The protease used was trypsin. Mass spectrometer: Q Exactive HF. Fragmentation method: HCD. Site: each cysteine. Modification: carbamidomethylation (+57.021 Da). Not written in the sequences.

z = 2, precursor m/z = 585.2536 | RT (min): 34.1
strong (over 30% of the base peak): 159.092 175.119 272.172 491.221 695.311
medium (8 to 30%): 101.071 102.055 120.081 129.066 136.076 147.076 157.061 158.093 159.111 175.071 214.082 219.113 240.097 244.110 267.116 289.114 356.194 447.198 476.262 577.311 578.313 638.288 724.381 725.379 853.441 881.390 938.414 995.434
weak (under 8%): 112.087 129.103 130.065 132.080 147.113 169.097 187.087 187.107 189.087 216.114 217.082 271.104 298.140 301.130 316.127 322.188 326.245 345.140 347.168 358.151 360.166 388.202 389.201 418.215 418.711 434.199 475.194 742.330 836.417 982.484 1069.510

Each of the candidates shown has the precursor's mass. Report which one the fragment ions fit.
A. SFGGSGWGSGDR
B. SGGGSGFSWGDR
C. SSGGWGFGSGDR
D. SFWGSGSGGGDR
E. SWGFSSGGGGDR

SSGGWGFGSGDR, labeled C. Count of matched b and y ions: 4 for A, 2 for B, 12 for C, 2 for D and 2 for E.

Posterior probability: 0.99
Annotated peaks: 695.311: y7 | 175.119: y1 | 159.092: imm. W | 491.221: y5 | 638.288: y6 | 147.076: a2 | 995.434: y10 | 881.390: y8 | 157.061: b2-H2O | 120.081: imm. F | 214.082: b3-H2O | 447.198: a5 | 175.071: b2 | 938.414: y9 | 244.110: int(GW) | 289.114: b4 | 158.093: y1-NH3 | 434.199: y4 | 216.114: int(GW-CO) | 347.168: y3 | 271.104: b4-H2O | 475.194: b5 | 112.087: imm. R-NH3 | 301.130: int(GGW) | 358.151: int(GGWG)